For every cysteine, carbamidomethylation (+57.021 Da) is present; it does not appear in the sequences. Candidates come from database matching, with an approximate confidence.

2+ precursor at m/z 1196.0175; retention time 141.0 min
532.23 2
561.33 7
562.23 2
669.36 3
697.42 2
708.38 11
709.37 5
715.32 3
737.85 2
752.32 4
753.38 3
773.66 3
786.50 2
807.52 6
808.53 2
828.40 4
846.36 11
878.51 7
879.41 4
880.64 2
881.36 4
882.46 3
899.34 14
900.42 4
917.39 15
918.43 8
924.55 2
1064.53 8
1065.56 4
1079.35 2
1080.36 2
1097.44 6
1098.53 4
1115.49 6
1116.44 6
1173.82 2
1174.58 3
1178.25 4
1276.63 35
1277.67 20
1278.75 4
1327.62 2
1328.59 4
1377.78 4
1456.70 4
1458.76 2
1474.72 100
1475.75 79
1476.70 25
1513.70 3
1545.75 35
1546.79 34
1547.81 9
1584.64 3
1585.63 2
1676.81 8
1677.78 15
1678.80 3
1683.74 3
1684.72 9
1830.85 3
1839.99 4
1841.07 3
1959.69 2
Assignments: 561.33 = y(5), 708.38 = y(6), 807.52 = y(7), 878.51 = y(8), 1064.53 = y(9), 1276.63 = y(11), 1377.78 = y(12), 1474.72 = y(13), 737.85 = y(13) 2+, 1545.75 = y(14), 773.66 = y(14) 2+, 1676.81 = y(15), 1839.99 = y(16), 715.32 = b(6), 846.36 = b(7), 917.39 = b(8), 1115.49 = b(10), 1327.62 = b(12), 1513.70 = b(13), 1584.64 = b(14), 1683.74 = b(15), 1830.85 = b(16), 1456.70 = y(13)-H2O, 697.42 = b(6)-H2O, 828.40 = b(7)-H2O, 899.34 = b(8)-H2O, 1097.44 = b(10)-H2O, 562.23 = y(5) isotope, 709.37 = y(6) isotope, 808.53 = y(7) isotope, 879.41 = y(8) isotope, 900.42 = b(8)-H2O isotope, 918.43 = b(8) isotope, 1065.56 = y(9) isotope, 1098.53 = b(10)-H2O isotope, 1116.44 = b(10) isotope, 1277.67 = y(11) isotope, 1475.75 = y(13) isotope, 1546.79 = y(14) isotope, 1585.63 = b(14) isotope, 1841.07 = y(16) isotope
Sequence: FSSDDYMAPTPDWAVFGAEER - firm
PTMs: none | Elemental formula: C107H147N25O36S | Calculated monoisotopic mass: 2390.0161 Da | Order not fixed by the main ion series: F1-D5, P11-D12, G17-R21

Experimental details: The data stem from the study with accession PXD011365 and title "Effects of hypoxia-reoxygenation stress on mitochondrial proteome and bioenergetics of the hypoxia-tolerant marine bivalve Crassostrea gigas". The sample is from Magallana gigas. The sample: material: gill mitochondria; extract: phosphoprotein-enriched mitochondrial proteins. The enzyme used for digestion was trypsin. How were the ions fragmented? By CID. Low-resolution MS/MS; allow 0.5 m/z on fragment masses.